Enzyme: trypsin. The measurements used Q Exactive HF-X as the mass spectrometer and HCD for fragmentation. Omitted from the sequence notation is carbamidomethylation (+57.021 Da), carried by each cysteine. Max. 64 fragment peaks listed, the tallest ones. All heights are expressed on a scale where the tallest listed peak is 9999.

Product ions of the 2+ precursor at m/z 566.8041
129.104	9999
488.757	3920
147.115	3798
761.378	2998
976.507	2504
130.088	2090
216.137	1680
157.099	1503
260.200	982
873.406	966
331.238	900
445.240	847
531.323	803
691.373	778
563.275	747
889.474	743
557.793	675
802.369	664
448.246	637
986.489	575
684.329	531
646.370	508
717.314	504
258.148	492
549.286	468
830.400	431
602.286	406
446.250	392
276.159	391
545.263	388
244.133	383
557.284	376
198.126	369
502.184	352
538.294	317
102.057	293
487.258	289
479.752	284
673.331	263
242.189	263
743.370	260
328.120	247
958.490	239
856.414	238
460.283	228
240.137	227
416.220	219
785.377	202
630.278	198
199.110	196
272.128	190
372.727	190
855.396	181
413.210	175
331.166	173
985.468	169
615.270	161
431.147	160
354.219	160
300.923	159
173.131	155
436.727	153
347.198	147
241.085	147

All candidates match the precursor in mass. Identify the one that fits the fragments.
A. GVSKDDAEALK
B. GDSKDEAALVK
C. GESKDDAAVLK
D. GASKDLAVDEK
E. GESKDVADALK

A. Counting the matched b and y ions gives 18 for A, 3 for B, 5 for C, 4 for D and 7 for E.

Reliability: 99%
Identified fragments:
* 102.057 = immonium E
* 129.104 = a2
* 130.088 = y1-NH3
* 147.115 = y1
* 157.099 = b2
* 216.137 = a3
* 242.189 = y2-H2O
* 244.133 = b3
* 260.200 = y2
* 272.128 = internal-AEA
* 331.166 = internal-SKD
* 331.238 = y3
* 354.219 = b4-H2O
* 431.147 = internal-DDAE
* 436.727 = y8-NH3++
* 445.240 = y8++
* 460.283 = y4
* 479.752 = y9-H2O++
* 487.258 = b5
* 488.757 = y9++
* 531.323 = y5
* 538.294 = y10++
* 557.793 = precursor-H2O++
* 602.286 = b6
* 673.331 = b7
* 743.370 = y7-H2O
* 761.378 = y7
* 802.369 = b8
* 855.396 = b9-H2O
* 873.406 = b9
* 889.474 = y8
* 958.490 = y9-H2O
* 976.507 = y9
* 986.489 = b10